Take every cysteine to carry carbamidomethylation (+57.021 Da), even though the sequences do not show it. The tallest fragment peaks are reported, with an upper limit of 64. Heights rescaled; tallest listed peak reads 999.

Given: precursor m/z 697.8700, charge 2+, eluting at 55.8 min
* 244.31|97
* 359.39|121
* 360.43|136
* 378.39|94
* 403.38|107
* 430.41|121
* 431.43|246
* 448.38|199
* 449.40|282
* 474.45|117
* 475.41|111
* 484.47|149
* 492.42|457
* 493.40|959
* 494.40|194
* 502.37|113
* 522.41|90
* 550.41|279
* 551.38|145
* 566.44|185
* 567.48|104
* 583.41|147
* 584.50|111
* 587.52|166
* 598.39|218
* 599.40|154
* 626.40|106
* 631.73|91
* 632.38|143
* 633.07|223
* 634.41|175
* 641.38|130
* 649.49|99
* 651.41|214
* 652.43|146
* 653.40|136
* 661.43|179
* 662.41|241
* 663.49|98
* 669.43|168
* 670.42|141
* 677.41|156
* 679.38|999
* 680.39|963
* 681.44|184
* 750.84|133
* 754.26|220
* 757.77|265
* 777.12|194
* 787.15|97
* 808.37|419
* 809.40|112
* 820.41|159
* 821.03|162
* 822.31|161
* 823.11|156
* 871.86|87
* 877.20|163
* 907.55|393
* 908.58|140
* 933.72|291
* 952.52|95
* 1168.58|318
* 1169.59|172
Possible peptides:
1) LLGGFVLEFEDR [90%]
Molecular formula: C65H99N15O19
Monoisotopic mass: 1393.7242 Da
Error: +0.9 ppm
Share of listed intensity explained: 16%
Measured neutral mass: 1393.725 Da
Peak assignments: 566.44 y4, 587.52 b6, 641.38 y11(2+), 677.41 y5-H2O, 808.37 y6, 809.40 y6 isotope, 907.55 y7, 908.58 y7 isotope, 1168.58 y10, 1169.59 y10 isotope

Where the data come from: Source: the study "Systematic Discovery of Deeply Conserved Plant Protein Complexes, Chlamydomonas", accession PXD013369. Derived from Chlamydomonas reinhardtii. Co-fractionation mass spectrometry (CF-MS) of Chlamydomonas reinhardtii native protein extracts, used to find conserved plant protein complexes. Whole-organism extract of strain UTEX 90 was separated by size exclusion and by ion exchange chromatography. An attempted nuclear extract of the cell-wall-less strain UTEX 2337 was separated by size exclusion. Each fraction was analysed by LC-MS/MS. Experimental condition: run type: fraction series; material: whole cells; fraction: 50. The digestion used trypsin. Fragmentation type: CID. Fragment m/z values are accurate only to about 0.5.